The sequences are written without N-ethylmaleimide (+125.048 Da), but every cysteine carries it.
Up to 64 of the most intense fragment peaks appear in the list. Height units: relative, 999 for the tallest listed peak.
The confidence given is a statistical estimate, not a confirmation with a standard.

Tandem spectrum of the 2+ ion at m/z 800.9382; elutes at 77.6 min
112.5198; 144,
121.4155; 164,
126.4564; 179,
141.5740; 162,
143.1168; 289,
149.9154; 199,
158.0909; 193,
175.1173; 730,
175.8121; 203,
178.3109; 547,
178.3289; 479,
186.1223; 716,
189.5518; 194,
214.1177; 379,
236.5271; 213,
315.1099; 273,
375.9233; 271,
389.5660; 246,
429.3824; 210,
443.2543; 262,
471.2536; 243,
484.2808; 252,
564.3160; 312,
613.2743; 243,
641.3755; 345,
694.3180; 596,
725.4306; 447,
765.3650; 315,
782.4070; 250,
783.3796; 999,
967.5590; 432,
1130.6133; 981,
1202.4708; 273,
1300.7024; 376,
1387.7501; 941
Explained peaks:
1130.6133 → y10
1387.7501 → y13
186.1223 → a2
725.4306 → y7
967.5590 → y9
214.1177 → b2
1300.7024 → y12
484.2808 → y4
471.2536 → b5
Best match: NVSGLYELAGIVTHK
Confidence: probable, 90%
Also possible: nothing close
Modifications: none
Formula: C72H117N19O22
Monoisotopic mass: 1599.8621 Da
Cleavages seen: 6 of 14
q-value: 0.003

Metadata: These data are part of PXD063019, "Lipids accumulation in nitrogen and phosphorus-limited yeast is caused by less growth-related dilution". The study's record names Yarrowia lipolytica and Rhodotorula toruloides. Conditions of this sample: strain: IFO0880; material: cells; method: label-free data-dependent acquisition, Orbitrap Fusion Lumos. Peptides were generated by digestion with trypsin. The data were collected using HCD fragmentation.